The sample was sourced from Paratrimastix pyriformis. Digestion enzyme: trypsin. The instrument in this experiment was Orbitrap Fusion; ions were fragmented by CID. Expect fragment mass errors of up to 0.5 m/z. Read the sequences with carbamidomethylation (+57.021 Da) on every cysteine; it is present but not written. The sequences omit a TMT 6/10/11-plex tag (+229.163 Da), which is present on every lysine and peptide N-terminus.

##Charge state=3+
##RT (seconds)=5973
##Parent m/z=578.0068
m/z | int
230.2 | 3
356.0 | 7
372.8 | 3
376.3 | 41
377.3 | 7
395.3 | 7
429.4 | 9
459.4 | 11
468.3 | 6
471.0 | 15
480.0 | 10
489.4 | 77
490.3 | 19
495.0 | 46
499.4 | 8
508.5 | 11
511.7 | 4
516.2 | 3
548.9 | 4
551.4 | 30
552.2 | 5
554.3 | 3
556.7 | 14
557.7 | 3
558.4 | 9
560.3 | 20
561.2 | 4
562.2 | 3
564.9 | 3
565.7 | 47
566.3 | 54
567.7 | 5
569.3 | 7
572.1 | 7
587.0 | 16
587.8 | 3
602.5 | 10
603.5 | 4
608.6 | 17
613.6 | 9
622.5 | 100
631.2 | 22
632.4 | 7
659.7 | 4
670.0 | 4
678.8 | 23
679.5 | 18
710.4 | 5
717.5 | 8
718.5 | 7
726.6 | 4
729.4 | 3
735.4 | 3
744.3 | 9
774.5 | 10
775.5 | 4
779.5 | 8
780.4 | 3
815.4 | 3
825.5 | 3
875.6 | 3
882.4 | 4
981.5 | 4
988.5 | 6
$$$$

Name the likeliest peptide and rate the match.
1. THLEFTGDILK (secure)

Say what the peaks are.
376.3 is y1+, 489.4 is y2+, 602.5 is y3+, 717.5 is y4+, 774.5 is y5+, 875.6 is y6+, 468.3 is b2+, 710.4 is b4+, 480.0 is b6++, 508.5 is b7++, 565.7 is b8++, 622.5 is b9++, 678.8 is b10++, 471.0 is b6-H2O++, 613.6 is b9-H2O++, 429.4 is b5++ or y6-H2O++, 377.3 is y1+ isotope, 490.3 is y2+ isotope, 603.5 is y3+ isotope, 775.5 is y5+ isotope

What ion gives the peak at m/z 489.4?
The identity of the m/z 489.4 peak is y2+: the last 2 residues (LK), charge 1+.

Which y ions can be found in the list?
y1, y2, y3, y4, y5 and y6.

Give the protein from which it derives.
Vacuolar proton pump subunit B (PAPYR_10012, A0ABQ8U8N5), residues 68 to 78.